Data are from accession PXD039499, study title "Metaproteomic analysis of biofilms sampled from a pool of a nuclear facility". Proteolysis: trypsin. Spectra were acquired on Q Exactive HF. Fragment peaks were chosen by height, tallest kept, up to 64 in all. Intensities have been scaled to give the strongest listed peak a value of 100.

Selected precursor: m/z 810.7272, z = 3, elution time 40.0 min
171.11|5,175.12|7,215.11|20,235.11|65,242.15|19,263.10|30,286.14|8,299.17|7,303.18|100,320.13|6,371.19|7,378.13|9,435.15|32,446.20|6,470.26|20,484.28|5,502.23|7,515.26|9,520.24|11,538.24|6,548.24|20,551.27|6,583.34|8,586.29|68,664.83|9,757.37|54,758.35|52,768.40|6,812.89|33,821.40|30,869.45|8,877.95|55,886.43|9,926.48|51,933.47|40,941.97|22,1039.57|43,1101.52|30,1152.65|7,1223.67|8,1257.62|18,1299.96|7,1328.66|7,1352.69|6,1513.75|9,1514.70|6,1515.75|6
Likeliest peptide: DFDGLQLQGQAGVSQKGDAPDQR, probability 99%
PTMs: none
Monoisotopic mass: 2429.1571 Da
Share of listed intensity explained: 77%
Assignments: y(1) = 175.12, y(2) = 303.18, y(4) = 515.26, y(5) = 586.29, y(7) = 758.35, y(8) = 886.43, y(10) = 1101.52, y(10)²⁺ = 551.27, y(12) = 1257.62, y(13) = 1328.66, y(13)²⁺ = 664.83, y(15) = 1513.75, y(15)²⁺ = 757.37, y(16)²⁺ = 821.40, y(17)²⁺ = 877.95, y(18)²⁺ = 941.97, b(2) = 263.10, b(3) = 378.13, b(4) = 435.15, b(5) = 548.24, y(16)-NH3²⁺ = 812.89, y(18)-NH3²⁺ = 933.47, a(2) = 235.11, a(5) = 520.24, int GL = 171.11, int LQ = 242.15, int DGL = 286.14, int GLQ = 299.17